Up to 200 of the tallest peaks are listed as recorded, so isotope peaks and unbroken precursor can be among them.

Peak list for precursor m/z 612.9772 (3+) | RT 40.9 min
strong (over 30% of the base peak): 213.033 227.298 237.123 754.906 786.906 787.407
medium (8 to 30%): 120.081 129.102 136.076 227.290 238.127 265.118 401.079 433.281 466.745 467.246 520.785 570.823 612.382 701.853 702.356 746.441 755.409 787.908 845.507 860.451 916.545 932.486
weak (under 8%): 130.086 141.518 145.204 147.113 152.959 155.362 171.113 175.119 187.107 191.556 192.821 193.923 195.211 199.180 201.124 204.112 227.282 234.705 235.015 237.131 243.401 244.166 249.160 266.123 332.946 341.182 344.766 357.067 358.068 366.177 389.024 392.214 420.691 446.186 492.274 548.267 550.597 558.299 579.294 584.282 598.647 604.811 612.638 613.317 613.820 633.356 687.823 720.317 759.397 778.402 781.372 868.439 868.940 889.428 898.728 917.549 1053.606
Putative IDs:
  TYGLM(+15.99)DSHAVLQISSAK (high)
Formula: C79H129N21O27S
Calculated mass: 1835.9087 Da
Precursor mass error: +0.6 ppm
Share of listed intensity explained: 51%
Bonds covered: 11 of 16
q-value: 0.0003
Protein: Basement membrane-specific heparan sulfate proteoglycan core protein (HSPG2, P98160)
Residues: 3160-3176
Species: Homo sapiens
Order not fixed by the main ion series: G3-L4, M5-D6, Q12-I13, S14-A16
Fragment assignments: 147.113 y1; 392.214 y4; 633.356 y6; 746.441 y7; 845.507 y8; 916.545 y9; 1053.606 y10; 570.823 y11(2+); 701.853 y13(2+); 786.906 y15(2+); 868.439 y16(2+); 579.294 y16(3+); 265.118 b2; 129.102 y1-18; 130.086 y1-17; 201.124 y2-17; 754.906 y15-64(2+); 720.317 b7-64; 237.123 a2; 136.076 imm Y; 238.127 a2 iso1; 266.123 b2 iso1; 702.356 y13(2+) iso1; 755.409 y15-64(2+) iso1; 787.407 y15(2+) iso1; 787.908 y15(2+) iso2; 868.940 y16(2+) iso1; 917.549 y9 iso1

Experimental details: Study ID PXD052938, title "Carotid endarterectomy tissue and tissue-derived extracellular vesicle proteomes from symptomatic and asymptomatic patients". In terms of species, the sample is from Homo sapiens. Cleaved with trypsin. Instrument: Orbitrap Exploris 480, HCD.